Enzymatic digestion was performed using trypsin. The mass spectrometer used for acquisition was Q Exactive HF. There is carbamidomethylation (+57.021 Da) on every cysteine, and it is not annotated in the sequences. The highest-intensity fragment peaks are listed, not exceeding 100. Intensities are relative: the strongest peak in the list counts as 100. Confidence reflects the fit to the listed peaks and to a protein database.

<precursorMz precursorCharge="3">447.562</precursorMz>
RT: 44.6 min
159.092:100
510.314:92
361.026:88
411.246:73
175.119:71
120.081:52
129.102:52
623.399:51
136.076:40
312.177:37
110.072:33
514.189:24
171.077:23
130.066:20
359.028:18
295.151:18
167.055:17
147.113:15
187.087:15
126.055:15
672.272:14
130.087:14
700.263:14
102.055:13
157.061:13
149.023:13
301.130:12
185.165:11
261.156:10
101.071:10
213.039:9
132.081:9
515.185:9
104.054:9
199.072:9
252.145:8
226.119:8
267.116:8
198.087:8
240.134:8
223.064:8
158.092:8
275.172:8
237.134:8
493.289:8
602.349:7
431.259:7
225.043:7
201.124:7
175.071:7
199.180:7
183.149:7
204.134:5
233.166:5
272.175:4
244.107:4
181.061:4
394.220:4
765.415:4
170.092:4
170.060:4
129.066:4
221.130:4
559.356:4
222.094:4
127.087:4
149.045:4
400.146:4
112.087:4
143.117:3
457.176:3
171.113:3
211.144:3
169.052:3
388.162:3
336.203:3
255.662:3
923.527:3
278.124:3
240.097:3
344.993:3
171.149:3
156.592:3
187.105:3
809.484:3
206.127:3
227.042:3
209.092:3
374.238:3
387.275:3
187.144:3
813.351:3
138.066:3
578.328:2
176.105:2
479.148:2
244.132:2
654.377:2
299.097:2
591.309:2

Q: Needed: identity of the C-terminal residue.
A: R, arginine.

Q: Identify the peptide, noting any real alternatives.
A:
1. QSSDGGWLVVHR (almost certain, 99%)

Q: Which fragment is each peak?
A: y1 = 175.119, y2 = 312.177, y2++ = 156.592, y3 = 411.246, y3++ = 206.127, y4 = 510.314, y4++ = 255.662, y5 = 623.399, y6 = 809.484, y8 = 923.527, y1-NH3 = 158.092, y2-NH3 = 295.151, y3-NH3 = 394.220, y4-NH3 = 493.289, b2-H2O = 198.087, b2-NH3 = 199.072, b4-H2O = 400.146, b6-H2O = 514.189, b7-H2O = 700.263, b8-H2O = 813.351, a1 = 101.071, SS-H2O internal = 157.061, SS internal = 175.071, VH internal = 237.134, GW internal = 244.107, GGW internal = 301.130, VVH internal = 336.203, immonium H = 110.072, immonium R-NH3 = 112.087, immonium W = 159.092

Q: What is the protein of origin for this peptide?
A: Copine-3 (DPMN_171158, A0A9D4E171), residues 169 to 180.

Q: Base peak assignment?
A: m/z 159.092: immonium W, the immonium ion of tryptophan.

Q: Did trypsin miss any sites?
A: No, none.